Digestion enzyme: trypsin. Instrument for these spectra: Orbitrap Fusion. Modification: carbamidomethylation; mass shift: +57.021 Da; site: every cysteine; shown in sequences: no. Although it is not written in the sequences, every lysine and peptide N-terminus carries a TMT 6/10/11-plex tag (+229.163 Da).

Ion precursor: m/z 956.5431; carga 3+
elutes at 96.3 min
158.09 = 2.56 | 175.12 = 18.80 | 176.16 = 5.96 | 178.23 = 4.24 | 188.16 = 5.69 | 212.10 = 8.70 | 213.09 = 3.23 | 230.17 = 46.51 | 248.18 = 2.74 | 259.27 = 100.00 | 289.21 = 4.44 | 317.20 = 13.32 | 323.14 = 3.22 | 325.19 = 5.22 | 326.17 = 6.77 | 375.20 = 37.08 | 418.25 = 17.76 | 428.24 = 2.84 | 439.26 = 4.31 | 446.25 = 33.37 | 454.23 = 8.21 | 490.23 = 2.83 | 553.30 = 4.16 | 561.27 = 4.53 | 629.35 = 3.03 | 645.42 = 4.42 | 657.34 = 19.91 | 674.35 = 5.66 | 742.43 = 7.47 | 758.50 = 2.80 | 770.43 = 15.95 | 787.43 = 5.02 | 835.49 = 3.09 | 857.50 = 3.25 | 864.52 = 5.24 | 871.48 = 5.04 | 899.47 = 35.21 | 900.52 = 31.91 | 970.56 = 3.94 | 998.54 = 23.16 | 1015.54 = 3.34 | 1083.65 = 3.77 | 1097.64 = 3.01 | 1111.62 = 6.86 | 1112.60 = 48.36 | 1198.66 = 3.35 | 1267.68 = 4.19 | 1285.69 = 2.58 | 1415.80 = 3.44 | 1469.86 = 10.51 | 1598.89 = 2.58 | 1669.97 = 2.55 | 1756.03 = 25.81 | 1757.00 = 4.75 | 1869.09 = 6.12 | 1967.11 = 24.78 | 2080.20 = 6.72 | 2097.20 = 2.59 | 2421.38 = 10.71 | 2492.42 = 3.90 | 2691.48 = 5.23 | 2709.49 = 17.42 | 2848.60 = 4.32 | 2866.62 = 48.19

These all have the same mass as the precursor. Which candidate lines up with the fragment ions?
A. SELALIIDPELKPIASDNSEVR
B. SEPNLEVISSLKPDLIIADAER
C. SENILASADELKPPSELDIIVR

B, i.e. SEPNLEVISSLKPDLIIADAER.

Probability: 0.99
Annotation: [(158.09, "y_1-NH3+"), (175.12, "y_1+"), (212.10, "internal-PN"), (213.09, "internal-PD"), (230.17, "tag ion"), (289.21, "a_1+"), (317.20, "b_1+"), (325.19, "internal-PNL"), (326.17, "internal-PDL"), (375.20, "y_3+"), (418.25, "a_2+"), (428.24, "b_2-H2O+"), (439.26, "internal-PDLI"), (446.25, "b_2+"), (454.23, "internal-EPNL"), (490.23, "y_4+"), (553.30, "internal-PNLEV"), (561.27, "y_5+"), (629.35, "a_4+"), (645.42, "internal-SSLK"), (657.34, "b_4+"), (674.35, "y_6+"), (742.43, "a_5+"), (770.43, "b_5+"), (787.43, "y_7+"), (835.49, "y_13++"), (871.48, "a_6+"), (899.47, "b_6+"), (900.52, "y_8+"), (998.54, "b_7+"), (1015.54, "y_9+"), (1097.64, "b_16++"), (1111.62, "b_8+"), (1112.60, "y_10+"), (1198.66, "b_9+"), (1267.68, "b_10-H2O+"), (1285.69, "b_10+"), (1469.86, "y_11+"), (1669.97, "y_13+"), (1756.03, "b_12+"), (1757.00, "y_14+"), (2080.20, "y_17-H2O+")]